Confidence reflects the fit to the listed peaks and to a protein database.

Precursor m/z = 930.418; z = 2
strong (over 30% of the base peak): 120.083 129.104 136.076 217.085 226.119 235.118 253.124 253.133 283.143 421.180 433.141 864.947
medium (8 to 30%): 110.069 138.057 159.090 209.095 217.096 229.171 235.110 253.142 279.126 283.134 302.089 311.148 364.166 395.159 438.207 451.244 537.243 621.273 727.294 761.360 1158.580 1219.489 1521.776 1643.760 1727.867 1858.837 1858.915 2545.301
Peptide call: SEFYTGWLDHWGQPH (0.90)
Monoisotopic mass: 1858.8063 Da; Share of listed intensity explained: 37%; Bonds covered: 3 of 14; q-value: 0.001; Organism: Homo sapiens; Residues whose order the peaks leave open: S1-E2, F3-D9, H10-Q13, P14-H15
Assigned peaks: Imm-F (120.083), Imm-Y (136.076), b2 (217.085), y2-H2O (235.118), y2 (253.133), int. GQP (283.143), y3-NH3 (364.166), y6 (761.360), y13 (1643.760)

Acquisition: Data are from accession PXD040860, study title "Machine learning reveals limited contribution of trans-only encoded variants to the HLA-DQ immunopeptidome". Derived from Homo sapiens. Conditions of this sample: run type: fraction series; strain: IHW09004; material: HLA-homozygous B lymphoblastoid cells; medium: RPMI with 15% fetal bovine serum and sodium pyruvate; extract: HLA-DQ-bound peptides (SPVL3 antibody affinity eluate); fraction: RP-HPLC fraction 25. Proteolytic digestion was not part of the sample preparation. Analysis was carried out on TripleTOF 5600.